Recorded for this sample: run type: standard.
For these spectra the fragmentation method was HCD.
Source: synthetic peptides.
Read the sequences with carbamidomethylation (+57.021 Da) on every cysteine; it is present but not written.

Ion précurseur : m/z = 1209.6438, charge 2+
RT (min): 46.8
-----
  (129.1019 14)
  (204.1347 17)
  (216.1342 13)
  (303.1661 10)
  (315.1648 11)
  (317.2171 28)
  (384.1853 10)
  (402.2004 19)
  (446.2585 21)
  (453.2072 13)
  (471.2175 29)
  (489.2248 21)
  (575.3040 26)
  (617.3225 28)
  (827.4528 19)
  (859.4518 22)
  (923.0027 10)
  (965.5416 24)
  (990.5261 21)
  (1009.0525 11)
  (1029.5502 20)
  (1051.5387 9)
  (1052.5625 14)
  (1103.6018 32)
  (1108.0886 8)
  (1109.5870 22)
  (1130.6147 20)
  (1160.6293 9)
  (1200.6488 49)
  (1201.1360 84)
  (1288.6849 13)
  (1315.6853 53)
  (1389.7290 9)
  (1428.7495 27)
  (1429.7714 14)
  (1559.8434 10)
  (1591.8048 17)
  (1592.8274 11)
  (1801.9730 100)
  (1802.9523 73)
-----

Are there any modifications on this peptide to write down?
No reportable modification.

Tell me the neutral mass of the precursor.
2417.273 Da, where the mass equals 2 times (m/z − 1.00728).

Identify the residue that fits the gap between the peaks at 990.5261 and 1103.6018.
That is a gap of 113.0757, so it matches leucine or isoleucine (L/I) (residue mass 113.0841).

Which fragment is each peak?
  204.1347 y2
  317.2171 y3
  446.2585 y4
  575.3040 y5
  859.4518 y8
  1029.5502 y10
  1130.6147 y11
  1315.6853 y13
  1428.7495 y14
  1591.8048 y15
  1801.9730 y17
  965.5416 y18 2+
  1009.0525 y19 2+
  1052.5625 y20 2+
  1109.5870 y21 2+
  315.1648 b3
  402.2004 b4
  489.2248 b5
  617.3225 b6
  827.4528 b8
  990.5261 b9
  1103.6018 b10
  1160.6293 b11
  1288.6849 b12
  1389.7290 b13
  1559.8434 b15
  1051.5387 b20 2+
  1108.0886 b21 2+
  129.1019 y1-H2O
  384.1853 b4-H2O
  471.2175 b5-H2O
  1200.6488 p-H2O 2+
  1201.1360 p-NH3 2+
  216.1342 internal SK
  303.1661 internal SSK

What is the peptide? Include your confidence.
{"SLNSSKPLYLGQTGLGNIEELGK": "secure, 99%"}

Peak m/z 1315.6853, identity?
m/z 1315.6853: y13, the last 13 residues (GQTGLGNIEELGK), charge 1+.

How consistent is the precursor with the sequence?
With a calculated m/z of 1209.6474, the error comes to -3.0 ppm.

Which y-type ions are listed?
y2, y3, y4, y5, y8, y10, y11, y13, y14, y15, y17, y18, y19, y20 and y21.

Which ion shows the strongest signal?
The peak at m/z 1801.9730 comes from y17, that is, the last 17 residues (PLYLGQTGLGNIEELGK), charge 1+.